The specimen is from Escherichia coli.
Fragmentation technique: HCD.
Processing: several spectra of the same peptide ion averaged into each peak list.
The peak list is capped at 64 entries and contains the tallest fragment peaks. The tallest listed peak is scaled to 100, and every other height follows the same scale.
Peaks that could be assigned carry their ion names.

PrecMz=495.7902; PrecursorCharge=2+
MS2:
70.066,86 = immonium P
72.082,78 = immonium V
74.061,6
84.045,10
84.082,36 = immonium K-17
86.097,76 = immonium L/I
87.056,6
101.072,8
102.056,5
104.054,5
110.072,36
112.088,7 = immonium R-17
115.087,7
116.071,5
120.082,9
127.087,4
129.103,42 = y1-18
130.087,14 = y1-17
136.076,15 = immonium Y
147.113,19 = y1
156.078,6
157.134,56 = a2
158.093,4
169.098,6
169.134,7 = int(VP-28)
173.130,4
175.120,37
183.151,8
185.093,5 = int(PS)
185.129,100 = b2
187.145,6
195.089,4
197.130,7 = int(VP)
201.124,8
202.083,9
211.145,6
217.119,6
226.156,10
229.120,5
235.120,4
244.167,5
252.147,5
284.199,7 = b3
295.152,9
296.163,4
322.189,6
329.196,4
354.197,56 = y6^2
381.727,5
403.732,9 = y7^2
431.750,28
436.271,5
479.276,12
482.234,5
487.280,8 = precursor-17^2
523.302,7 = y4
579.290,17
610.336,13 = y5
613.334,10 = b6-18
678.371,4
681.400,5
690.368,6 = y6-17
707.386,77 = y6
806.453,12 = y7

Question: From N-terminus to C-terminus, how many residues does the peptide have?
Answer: Its length is 9 residues.

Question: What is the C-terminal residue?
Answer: Lysine, written K.

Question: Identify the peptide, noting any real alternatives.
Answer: AIVPSYGRK, 0.99